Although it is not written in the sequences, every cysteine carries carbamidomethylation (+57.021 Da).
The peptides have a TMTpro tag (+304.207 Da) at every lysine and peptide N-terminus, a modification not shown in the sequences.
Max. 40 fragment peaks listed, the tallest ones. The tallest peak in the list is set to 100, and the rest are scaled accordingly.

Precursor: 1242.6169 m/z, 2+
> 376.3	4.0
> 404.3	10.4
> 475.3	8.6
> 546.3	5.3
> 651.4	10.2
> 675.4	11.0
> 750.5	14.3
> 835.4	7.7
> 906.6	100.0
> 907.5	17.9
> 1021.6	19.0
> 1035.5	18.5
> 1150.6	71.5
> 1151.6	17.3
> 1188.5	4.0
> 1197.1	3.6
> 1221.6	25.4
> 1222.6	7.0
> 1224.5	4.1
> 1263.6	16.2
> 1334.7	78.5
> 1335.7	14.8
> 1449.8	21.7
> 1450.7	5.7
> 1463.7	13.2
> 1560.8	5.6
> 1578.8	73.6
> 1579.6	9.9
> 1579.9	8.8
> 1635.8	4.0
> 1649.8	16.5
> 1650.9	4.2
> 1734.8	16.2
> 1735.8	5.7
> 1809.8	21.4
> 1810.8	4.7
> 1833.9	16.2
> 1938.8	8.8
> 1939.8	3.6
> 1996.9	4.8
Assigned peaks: 651.4 (y_5), 750.5 (y_6), 906.6 (y_8), 1021.6 (y_9), 1221.6 (y_11), 1334.7 (y_12), 1449.8 (y_13), 1578.8 (y_14), 1649.8 (y_15), 1809.8 (y_16), 1938.8 (y_17), 404.3 (b_1), 475.3 (b_2), 546.3 (b_3), 675.4 (b_4), 835.4 (b_5), 1035.5 (b_7), 1263.6 (b_9), 1463.7 (b_11), 1635.8 (b_13), 1734.8 (b_14), 1833.9 (b_15), 1996.9 (b_16), 376.3 (a_1), 1150.6 (y_10 or b_8), 907.5 (y_8 iso1), 1222.6 (y_11 iso1), 1335.7 (y_12 iso1), 1450.7 (y_13 iso1), 1579.6 (y_14 iso1), 1650.9 (y_15 iso1), 1735.8 (b_14 iso1), 1810.8 (y_16 iso1), 1939.8 (y_17 iso1)
Putative IDs:
#1 VAAECAEDLAEDGVVYAEIR: 0.99
Mods: only the fixed ones; Elemental formula: C100[13C]7H171N25[15N]2O38S; Calculated monoisotopic mass: 2483.2175 Da; Matched intensity: 94%; Bond coverage: 15 of 19; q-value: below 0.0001; Protein: Adenosine deaminase (add, A0A291QEQ8); Position in protein: 98-117; Species: Streptomyces formicae; Measured neutral mass: 2483.219 Da; Residues the ladder does not order: A10-E11, A17-R20

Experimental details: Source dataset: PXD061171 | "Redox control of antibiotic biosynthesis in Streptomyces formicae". The sample is from Streptomyces formicae. Conditions of this sample: material: whole-cell biomass; medium: SFM agar; time: 5 days growth. Peptides were generated by digestion with trypsin. How were the spectra acquired? On Orbitrap Eclipse, using CID. Low-resolution MS/MS; allow 0.5 m/z on fragment masses.